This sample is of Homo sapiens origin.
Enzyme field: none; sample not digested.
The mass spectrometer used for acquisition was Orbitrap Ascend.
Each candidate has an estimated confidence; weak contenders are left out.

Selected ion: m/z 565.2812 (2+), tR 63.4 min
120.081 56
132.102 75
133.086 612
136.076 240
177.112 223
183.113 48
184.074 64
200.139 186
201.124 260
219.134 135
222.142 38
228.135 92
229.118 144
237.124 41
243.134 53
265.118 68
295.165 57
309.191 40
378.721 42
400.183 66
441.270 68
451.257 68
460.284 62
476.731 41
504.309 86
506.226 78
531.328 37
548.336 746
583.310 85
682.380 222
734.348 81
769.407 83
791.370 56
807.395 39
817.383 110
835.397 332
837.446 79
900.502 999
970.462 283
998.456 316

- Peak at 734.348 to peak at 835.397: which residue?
  Taking the difference yields 101.049, in agreement with threonine (T), residue mass 101.048.

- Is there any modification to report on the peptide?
  No reportable modification.

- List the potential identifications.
  YEVRGETYL, 99%

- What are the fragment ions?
  132.102 (y1) | 136.076 (Imm-Y) | 265.118 (a2) | 295.165 (y2) | 734.348 (b6) | 807.395 (a7) | 817.383 (b7-H2O) | 835.397 (b7) | 837.446 (y7) | 970.462 (a8) | 998.456 (b8)

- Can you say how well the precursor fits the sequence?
  Calculated m/z 565.2798 implies an error of +2.4 ppm.

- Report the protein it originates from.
  Guanylyl cyclase C (GUCY2C, P25092), residues 981 to 989.

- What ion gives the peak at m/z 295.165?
  The annotation at m/z 295.165 is y2, which stands for the last 2 residues (YL), charge 1+.